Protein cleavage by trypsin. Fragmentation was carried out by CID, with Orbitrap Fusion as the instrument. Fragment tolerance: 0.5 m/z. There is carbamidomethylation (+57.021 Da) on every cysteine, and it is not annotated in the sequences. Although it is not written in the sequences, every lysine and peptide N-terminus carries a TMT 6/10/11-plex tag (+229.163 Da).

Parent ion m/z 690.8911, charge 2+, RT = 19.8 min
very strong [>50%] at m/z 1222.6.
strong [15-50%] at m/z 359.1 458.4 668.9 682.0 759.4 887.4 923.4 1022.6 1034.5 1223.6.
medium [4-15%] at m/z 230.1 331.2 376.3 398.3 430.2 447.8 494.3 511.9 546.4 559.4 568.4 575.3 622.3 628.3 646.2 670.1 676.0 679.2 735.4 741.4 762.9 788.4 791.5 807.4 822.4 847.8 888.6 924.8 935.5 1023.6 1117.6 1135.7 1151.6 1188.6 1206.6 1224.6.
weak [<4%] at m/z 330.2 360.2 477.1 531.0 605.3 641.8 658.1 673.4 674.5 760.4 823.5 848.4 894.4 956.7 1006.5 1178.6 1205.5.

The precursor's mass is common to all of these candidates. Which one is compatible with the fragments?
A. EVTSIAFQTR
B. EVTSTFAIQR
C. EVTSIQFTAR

The answer is C. A count of matched b and y ions gives 12 for A, 11 for B and 16 for C.

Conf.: confident
Fragment matches:
330.2	y(3)-NH3
331.2	a(1)
359.1	b(1)
360.2	b(1) M+1
430.2	a(2)
458.4	b(2)
477.1	y(4)-NH3
494.3	y(4)
511.9	y(9)^2
559.4	b(3)
605.3	y(5)-NH3
622.3	y(5)
628.3	b(4)-H2O
646.2	b(4)
682.0	precursor-H2O^2
735.4	y(6)
741.4	b(5)-H2O
759.4	b(5)
760.4	b(5) M+1
822.4	y(7)
823.5	y(7) M+1
887.4	b(6)
888.6	b(6) M+1
923.4	y(8)
1006.5	a(7)
1022.6	y(9)
1023.6	y(9) M+1
1034.5	b(7)
1117.6	b(8)-H2O
1135.7	b(8)
1178.6	a(9)
1188.6	b(9)-H2O
1206.6	b(9)